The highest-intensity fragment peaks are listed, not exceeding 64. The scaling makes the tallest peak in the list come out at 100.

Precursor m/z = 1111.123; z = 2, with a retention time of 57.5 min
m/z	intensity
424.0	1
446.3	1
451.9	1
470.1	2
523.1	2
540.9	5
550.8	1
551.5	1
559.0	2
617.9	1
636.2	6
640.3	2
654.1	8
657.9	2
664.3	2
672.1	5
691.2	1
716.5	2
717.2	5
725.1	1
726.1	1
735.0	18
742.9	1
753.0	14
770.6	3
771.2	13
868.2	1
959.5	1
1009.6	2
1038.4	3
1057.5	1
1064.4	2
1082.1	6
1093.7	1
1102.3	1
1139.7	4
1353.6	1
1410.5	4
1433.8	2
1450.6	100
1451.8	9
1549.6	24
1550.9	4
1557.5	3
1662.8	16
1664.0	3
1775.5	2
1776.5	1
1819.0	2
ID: TTTVGVIVPDVTNLFFASLAR (confidence 99%)
Intensity explained: 72%; Protein: Catabolite control protein A (C8U37_109115, A0A2T5IKK2); Location: 63-83; Protein's organism: Trichococcus patagoniensis; Observed mass: 2220.231 Da; Stretches of unproven order: T1-V6, P9-V11, N13-L14, F16-A17, S18-R21
Ions assigned:
654.1,b7-H2O
664.3,y6
672.1,b7
753.0,b8-H2O
771.2,b8
1038.4,y9
1064.4,b11-H2O
1139.7,y10
1410.5,b14
1450.6,y13
1451.8,y13 iso1
1549.6,y14
1557.5,b15
1662.8,y15
1664.0,y15 iso1
1775.5,b17
1776.5,b17 iso1

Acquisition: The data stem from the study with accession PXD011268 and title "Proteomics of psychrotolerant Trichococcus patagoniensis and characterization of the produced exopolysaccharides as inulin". Origin (species): Trichococcus patagoniensis. Protease: trypsin. How were the spectra acquired? On LTQ Orbitrap, using CID. The fragment scans are low resolution (about ±0.5 m/z).